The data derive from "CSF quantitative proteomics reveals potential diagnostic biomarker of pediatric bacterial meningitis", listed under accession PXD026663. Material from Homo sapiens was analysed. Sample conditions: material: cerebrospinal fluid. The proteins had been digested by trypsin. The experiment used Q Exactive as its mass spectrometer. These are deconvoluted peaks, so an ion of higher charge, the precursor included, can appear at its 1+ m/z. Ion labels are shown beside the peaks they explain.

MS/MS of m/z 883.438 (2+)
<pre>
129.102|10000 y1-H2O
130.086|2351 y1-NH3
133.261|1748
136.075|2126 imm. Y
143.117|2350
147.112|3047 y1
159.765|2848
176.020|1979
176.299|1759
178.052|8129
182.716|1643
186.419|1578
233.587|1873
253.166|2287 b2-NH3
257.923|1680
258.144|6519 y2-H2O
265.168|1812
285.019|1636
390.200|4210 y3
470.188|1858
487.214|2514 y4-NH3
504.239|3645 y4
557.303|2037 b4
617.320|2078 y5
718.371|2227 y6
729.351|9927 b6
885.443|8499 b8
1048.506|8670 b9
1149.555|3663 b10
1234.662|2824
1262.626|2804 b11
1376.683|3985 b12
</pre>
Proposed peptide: LRTE[Carbamidomethyl]GDGVYTLNNEK
P(correct): 45%
Close rivals: [Carbamidomethyl]-LRTEGDGVYTLNNEK, probability 15%; LRTEGD[Carbamidomethyl]GVYTLNNEK, probability 10%